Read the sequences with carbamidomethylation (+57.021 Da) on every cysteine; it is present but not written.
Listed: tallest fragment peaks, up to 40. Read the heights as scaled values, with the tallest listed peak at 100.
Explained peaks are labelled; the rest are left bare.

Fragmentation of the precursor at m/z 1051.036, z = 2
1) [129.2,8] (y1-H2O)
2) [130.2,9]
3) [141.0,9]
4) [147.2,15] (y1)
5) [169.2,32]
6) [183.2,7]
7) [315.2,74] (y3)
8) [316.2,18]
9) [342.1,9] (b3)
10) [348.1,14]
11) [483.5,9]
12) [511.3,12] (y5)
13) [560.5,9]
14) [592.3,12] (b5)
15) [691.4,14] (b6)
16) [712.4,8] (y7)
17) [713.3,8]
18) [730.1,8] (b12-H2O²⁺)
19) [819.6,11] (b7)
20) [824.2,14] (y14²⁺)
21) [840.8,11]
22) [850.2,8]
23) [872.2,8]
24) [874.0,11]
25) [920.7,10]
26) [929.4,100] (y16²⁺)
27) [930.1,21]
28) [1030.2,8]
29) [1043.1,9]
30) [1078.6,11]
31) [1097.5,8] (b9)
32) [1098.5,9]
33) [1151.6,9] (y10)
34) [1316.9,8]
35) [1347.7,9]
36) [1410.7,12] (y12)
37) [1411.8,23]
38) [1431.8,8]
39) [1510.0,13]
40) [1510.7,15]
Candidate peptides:
- LMPLHVQMFYESNPVPAK [confident, 99%]
Mods: none
Formula: C97H149N23O25S2
Monoisotopic mass: 2100.0536 Da
Intensity explained: 51%
From protein: 4-hydroxy-tetrahydrodipicolinate synthase (dapA, A0AAX3WB87)
Protein positions: 241-258

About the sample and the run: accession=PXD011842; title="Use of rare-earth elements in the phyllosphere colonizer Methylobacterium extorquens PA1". The origin of the sample is Methylorubrum extorquens PA1. Protease: trypsin. Acquisition details: instrument Orbitrap Fusion, fragmentation HCD. Fragment tolerance: 0.5 m/z.